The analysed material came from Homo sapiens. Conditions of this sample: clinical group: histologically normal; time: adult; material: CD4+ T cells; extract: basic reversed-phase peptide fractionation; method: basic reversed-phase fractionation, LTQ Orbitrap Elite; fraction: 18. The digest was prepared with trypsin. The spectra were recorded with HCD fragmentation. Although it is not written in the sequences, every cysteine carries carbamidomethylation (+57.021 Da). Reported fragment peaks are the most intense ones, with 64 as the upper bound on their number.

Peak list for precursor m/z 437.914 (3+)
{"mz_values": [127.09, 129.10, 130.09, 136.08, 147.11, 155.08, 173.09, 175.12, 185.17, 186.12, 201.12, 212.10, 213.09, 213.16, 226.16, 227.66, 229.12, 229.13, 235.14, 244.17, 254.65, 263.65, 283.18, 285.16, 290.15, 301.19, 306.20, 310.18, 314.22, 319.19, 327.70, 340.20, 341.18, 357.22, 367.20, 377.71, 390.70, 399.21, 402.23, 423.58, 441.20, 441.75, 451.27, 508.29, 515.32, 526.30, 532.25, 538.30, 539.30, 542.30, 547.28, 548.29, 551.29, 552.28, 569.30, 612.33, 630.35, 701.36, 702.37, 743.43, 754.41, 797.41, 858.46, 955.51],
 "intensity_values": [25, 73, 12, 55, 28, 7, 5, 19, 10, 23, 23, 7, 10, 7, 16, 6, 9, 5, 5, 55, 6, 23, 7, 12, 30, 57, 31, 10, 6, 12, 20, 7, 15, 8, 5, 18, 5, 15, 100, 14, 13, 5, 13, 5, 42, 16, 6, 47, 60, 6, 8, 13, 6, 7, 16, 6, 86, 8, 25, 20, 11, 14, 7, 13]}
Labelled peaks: 147.11 y1; 244.17 y2; 301.19 y3; 402.23 y4; 515.32 y5; 630.35 y6; 743.43 y7; 858.46 y8; 955.51 y9; 542.30 y10^2; 229.13 b2; 357.22 b3; 569.30 b5; 285.16 b5^2; 797.41 b7; 399.21 b7^2; 129.10 y1-H2O; 130.09 y1-NH3; 226.16 y2-H2O; 283.18 y3-H2O; 612.33 y6-H2O; 212.10 b2-NH3; 340.20 b3-NH3; 551.29 b5-H2O; 552.28 b5-NH3; 390.70 b7-NH3^2; 127.09 internal GP-CO; 155.08 internal GP; 201.12 internal DI-CO; 213.09 internal PD; 229.12 internal DI; 341.18 internal KPD; 441.20 internal PDID
Best match: (carb)-GKKPDIDITGPK, 99%
PTMs: carbamylation on the N-terminus | Cleavages seen: 10 of 11 | Source protein: Neuroblast differentiation-associated protein AHNAK (AHNAK, Q09666) | Protein positions: 3373-3384 | Neutral mass: 1310.720 Da | Stretches of unproven order: G1-K2